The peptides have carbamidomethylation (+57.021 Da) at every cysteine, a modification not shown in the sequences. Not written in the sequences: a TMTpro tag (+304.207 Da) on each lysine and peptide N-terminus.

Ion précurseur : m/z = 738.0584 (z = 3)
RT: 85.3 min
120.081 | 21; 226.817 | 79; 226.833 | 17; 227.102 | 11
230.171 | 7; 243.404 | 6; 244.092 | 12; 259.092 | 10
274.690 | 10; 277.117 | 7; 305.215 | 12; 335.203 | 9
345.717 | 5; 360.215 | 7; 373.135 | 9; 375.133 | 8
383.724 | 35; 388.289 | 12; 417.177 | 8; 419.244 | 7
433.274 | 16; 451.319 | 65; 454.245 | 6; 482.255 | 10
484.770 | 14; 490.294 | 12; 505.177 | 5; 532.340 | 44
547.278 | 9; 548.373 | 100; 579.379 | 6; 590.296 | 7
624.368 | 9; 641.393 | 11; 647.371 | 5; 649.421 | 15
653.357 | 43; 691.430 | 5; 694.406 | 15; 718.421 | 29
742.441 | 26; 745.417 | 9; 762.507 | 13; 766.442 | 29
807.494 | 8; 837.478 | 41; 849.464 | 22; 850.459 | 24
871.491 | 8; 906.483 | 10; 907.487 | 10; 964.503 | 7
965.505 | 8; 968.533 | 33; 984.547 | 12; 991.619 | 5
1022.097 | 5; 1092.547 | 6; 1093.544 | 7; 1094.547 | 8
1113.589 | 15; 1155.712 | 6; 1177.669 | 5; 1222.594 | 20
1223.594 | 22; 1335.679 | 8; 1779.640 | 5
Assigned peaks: [(451.319, "y1"), (641.393, "y2"), (742.441, "y3"), (871.491, "y4"), (968.533, "y5"), (484.770, "y5++"), (490.294, "b2"), (653.357, "b3"), (766.442, "b4"), (837.478, "b5"), (984.547, "b6"), (1113.589, "b7"), (624.368, "y2-NH3"), (120.081, "immonium F"), (305.215, "whole tag")]
Possible identities:
1. NAYIAFEMPETW[+3.9949]K, probability 90%
Monoisotopic mass: 2211.1531 Da
Bonds covered: 11 of 12
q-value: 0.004
Species: Bdellovibrio bacteriovorus
Observed mass: 2211.153 Da
Residues whose order the peaks leave open: N1-A2

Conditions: Proteolysis: trypsin. Run on Orbitrap Fusion Lumos.